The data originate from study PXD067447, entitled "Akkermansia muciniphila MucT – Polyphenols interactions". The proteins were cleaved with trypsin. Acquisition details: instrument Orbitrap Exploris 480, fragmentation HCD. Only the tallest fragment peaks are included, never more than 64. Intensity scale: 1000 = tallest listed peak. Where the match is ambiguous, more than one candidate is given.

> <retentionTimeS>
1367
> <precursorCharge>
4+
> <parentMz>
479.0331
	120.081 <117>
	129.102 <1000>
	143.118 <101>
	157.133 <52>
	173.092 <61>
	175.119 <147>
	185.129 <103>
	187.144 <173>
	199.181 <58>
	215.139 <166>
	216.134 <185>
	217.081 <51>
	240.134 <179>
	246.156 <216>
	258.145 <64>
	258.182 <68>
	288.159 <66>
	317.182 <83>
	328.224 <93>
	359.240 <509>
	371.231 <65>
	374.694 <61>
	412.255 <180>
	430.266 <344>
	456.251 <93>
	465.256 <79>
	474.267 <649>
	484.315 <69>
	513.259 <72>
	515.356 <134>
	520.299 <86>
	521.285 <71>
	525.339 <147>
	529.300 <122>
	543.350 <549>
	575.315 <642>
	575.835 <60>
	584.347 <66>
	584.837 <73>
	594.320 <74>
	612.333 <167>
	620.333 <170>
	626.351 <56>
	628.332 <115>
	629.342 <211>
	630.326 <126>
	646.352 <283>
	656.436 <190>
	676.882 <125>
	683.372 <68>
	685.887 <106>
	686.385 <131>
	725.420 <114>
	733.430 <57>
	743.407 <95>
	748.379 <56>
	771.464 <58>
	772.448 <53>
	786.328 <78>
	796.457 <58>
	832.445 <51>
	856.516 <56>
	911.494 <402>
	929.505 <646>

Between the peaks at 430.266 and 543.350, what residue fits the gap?
Between the peaks lies a gap of 113.084, matching leucine or isoleucine (L/I), for which the residue mass is 113.084.

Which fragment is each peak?
157.133: int(IA-CO)
173.092: int(AT)
175.119: y1
185.129: int(IA)
187.144: int(TL-CO)
215.139: int(TL)
216.134: b2
217.081: int(TD)
240.134: int(EK-H2O)
246.156: y2
258.145: int(EK)
288.159: y5²⁺
317.182: b3
328.224: int(TLI)
359.240: y3
412.255: b4-H2O
430.266: b4
465.256: y9²⁺
474.267: y4
515.356: a5
520.299: y10-H2O²⁺
525.339: b5-H2O
529.300: y10²⁺
543.350: b5
575.315: y5
620.333: y12-H2O²⁺
629.342: y12²⁺
646.352: y6
656.436: b6
676.882: y13-H2O²⁺
685.887: y13²⁺
686.385: y13²⁺ M+1
832.445: y8
856.516: b8
911.494: y9-H2O
929.505: y9

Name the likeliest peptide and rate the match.
  SKTLIIAEKPSVATDLAR: 99%

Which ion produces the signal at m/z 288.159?
At m/z 288.159: y5²⁺, corresponding to the last 5 residues (TDLAR), charge 2+.